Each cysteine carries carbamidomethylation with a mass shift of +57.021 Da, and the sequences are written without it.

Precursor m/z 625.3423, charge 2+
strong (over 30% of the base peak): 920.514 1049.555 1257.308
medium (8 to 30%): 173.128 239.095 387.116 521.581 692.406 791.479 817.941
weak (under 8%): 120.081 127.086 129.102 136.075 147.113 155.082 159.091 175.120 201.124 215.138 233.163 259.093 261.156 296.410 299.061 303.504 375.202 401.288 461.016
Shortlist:
#1 SLEEVQYLLR [99%]
PTMs: none
Bonds covered: 6 of 9
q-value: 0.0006
Organism: Chlamydomonas reinhardtii
Residues whose order the peaks leave open: S1-L2, Q6-Y7
Peak assignments: y8 = 1049.555, y7 = 920.514, y6 = 791.479, y5 = 692.406, a2 = 173.128, b2 = 201.124, y3 = 401.288, internal EE = 259.093, y1 = 175.120, Y immonium = 136.075

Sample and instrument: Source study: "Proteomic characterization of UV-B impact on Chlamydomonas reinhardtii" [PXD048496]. This one is from Chlamydomonas reinhardtii. Recorded for this sample: material: cells, membrane-enriched pellet; treatment: control (UV-B blocked); time: 16 h; medium: High Salt Medium. Digestion protease: trypsin. Spectrometer: Q Exactive HF.